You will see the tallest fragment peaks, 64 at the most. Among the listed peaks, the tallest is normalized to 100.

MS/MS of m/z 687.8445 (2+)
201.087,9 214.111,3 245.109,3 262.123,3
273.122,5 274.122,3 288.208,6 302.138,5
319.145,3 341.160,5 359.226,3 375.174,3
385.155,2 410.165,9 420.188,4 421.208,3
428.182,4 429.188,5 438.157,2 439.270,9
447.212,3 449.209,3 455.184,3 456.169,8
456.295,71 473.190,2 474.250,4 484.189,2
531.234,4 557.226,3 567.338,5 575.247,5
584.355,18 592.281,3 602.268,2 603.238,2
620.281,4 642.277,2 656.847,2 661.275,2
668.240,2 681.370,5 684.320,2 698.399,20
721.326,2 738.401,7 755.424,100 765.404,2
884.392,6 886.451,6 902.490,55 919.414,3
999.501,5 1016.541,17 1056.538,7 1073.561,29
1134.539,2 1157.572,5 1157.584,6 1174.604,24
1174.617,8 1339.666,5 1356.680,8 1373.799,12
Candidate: AETGNFGNQPALR (firm, 99%)
Modifications: none
Chemical formula: C58H91N19O20
Bond coverage: 9 of 12
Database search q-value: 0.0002
Source protein: Vitellogenin-A2 (P18709)
Residues: 1414-1426
Order taken from the database: A1-E2, P10-A11, L12-R13
Fragment matches: 288.21 -> y2 | 456.30 -> y4 | 584.36 -> y5 | 698.40 -> y6 | 755.42 -> y7 | 902.49 -> y8 | 1016.54 -> y9 | 1073.56 -> y10 | 1174.60 -> y11 | 201.09 -> b2 | 302.14 -> b3 | 620.28 -> b6 | 919.41 -> b9 | 439.27 -> y4-NH3 | 567.34 -> y5-NH3 | 681.37 -> y6-NH3 | 738.40 -> y7-NH3 | 999.50 -> y9-NH3 | 1056.54 -> y10-NH3 | 1157.57 -> y11-NH3 | 455.18 -> b5-H2O | 456.17 -> b5-NH3 | 602.27 -> b6-H2O | 603.24 -> b6-NH3 | 592.28 -> a6 | 273.12 -> internal-TGN | 319.15 -> internal-GNF | 420.19 -> internal-TGNF

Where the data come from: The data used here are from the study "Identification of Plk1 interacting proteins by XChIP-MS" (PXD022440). Species of origin: Xenopus laevis. Experimental condition: material: chromatin immunoprecipitate from sperm nuclei replicated in egg extract; extract: formaldehyde cross-linked chromatin immunoprecipitation, in-gel tryptic digest. Proteins were cut into peptides with trypsin. Measured on TripleTOF 4600.